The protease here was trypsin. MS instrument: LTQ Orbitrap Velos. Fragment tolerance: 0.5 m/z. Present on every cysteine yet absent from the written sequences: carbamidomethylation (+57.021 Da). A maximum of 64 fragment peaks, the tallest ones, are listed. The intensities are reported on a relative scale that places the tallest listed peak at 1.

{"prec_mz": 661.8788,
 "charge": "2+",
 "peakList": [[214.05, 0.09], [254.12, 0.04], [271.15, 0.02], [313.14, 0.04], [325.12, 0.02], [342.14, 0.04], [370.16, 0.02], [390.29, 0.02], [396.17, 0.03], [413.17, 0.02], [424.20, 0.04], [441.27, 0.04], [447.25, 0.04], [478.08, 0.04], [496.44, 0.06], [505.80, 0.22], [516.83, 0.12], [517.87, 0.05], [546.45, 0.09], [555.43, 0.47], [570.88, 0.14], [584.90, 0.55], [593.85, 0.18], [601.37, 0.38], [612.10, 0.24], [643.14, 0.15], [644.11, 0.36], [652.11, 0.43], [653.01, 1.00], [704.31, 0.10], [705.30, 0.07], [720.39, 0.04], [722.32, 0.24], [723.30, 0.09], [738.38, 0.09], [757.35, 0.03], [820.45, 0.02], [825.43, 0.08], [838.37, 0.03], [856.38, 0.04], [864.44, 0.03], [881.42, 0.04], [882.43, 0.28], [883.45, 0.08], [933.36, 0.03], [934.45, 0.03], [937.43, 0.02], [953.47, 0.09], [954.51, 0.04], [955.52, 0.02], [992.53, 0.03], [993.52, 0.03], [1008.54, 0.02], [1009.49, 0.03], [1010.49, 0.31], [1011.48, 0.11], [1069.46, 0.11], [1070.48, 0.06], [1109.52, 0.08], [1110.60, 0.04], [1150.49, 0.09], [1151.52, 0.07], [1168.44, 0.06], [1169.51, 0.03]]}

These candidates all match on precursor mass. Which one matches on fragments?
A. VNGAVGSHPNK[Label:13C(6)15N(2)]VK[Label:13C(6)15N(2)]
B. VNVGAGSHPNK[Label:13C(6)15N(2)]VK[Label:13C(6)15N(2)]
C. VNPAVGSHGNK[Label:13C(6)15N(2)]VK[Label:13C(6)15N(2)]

The answer is VNVGAGSHPNK[Label:13C(6)15N(2)]VK[Label:13C(6)15N(2)], option B.

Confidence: 99%
Ions assigned:
254.12 y2
390.29 y3
601.37 y5
738.38 y6
825.43 y7
882.43 y8
953.47 y9
1010.49 y10
505.80 y10^2+
1109.52 y11
555.43 y11^2+
214.05 b2
313.14 b3
370.16 b4
441.27 b5
722.32 b8
933.36 b10
1069.46 b11
1168.44 b12
584.90 b12^2+
720.39 y6-18
864.44 y8-18
992.53 y10-18
546.45 y11-18^2+
424.20 b5-17
704.31 b8-18
1150.49 b12-18
342.14 a4
653.01 precursor-18^2+
723.30 b8 isotope
883.45 y8 isotope
954.51 y9 isotope
1011.48 y10 isotope
1070.48 b11 isotope
1110.60 y11 isotope
1169.51 b12 isotope